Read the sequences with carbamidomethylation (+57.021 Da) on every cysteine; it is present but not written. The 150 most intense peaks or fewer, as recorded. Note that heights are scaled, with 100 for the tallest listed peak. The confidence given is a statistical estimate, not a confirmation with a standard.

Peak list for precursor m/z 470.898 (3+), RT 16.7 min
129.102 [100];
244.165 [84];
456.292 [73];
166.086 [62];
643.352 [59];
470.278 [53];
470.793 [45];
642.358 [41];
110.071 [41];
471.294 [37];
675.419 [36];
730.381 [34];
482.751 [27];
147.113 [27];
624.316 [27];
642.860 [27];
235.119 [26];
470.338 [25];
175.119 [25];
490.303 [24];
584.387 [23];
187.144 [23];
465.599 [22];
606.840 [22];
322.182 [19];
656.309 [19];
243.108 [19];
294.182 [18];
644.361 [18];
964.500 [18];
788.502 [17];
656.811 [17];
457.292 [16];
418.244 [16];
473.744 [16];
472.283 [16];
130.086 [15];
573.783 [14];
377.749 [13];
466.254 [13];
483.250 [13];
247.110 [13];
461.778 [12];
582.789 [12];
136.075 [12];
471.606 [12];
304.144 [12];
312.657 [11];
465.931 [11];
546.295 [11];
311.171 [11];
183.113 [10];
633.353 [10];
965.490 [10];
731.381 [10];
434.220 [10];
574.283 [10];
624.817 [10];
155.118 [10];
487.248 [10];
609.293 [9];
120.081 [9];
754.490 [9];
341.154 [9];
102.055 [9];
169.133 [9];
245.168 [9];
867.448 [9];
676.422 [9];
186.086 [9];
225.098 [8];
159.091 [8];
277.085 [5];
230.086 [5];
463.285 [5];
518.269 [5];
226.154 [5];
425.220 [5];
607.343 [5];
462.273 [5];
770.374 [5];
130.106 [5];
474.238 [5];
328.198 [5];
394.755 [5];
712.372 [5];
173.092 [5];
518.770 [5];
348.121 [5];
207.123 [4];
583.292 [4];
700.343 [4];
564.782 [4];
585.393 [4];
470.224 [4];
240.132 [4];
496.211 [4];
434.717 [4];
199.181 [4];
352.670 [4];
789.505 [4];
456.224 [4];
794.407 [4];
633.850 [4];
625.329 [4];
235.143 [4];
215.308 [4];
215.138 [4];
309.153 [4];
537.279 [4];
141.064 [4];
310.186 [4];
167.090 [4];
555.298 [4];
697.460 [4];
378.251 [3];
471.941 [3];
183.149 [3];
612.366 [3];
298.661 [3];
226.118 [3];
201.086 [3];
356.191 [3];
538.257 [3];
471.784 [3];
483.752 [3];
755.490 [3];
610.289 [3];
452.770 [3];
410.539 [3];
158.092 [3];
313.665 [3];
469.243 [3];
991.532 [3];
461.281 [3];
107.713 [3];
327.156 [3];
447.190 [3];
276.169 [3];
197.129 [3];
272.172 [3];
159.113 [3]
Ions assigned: [(175.119, "y1"), (418.244, "y4"), (546.295, "y5"), (643.352, "y6"), (322.182, "y6(2+)"), (730.381, "y7"), (867.448, "y8"), (434.220, "y8(2+)"), (964.500, "y9"), (482.751, "y9(2+)"), (518.269, "y10(2+)"), (582.789, "y11(2+)"), (656.309, "y12(2+)"), (247.110, "b2"), (447.190, "b4"), (341.154, "b6(2+)"), (158.092, "y1-NH3"), (313.665, "y6-NH3(2+)"), (712.372, "y7-H2O"), (425.220, "y8-H2O(2+)"), (473.744, "y9-H2O(2+)"), (474.238, "y9-NH3(2+)"), (573.783, "y11-H2O(2+)"), (183.113, "b2-CH4SO"), (348.121, "internal M(ox)EA"), (469.243, "internal PQSVG"), (102.055, "immonium E"), (110.071, "immonium H"), (483.250, "y9(2+) iso1"), (483.752, "y9(2+) iso2"), (518.770, "y10(2+) iso1"), (574.283, "y11-H2O(2+) iso1"), (583.292, "y11(2+) iso1"), (644.361, "y6 iso1"), (656.811, "y12(2+) iso1"), (731.381, "y7 iso1")]
First choice: VM(ox)EAPHSPQSVGR - very strong, 99%
Molecular formula: C58H95N19O20S
Matched intensity: 27%
Bonds covered: 10 of 12
Neutral mass: 1409.672 Da
Probably mixed in: ANGLKPIAR, charge 2, m/z 470.29; its peaks: b2 186.086, b3 243.108, b4 356.191, y4 456.292, y5 584.387, y7 754.490

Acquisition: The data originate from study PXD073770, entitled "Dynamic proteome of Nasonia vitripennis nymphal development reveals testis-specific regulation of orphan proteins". The origin of the sample is Nasonia vitripennis. The digestion used trypsin. Source instrument: Q Exactive HF.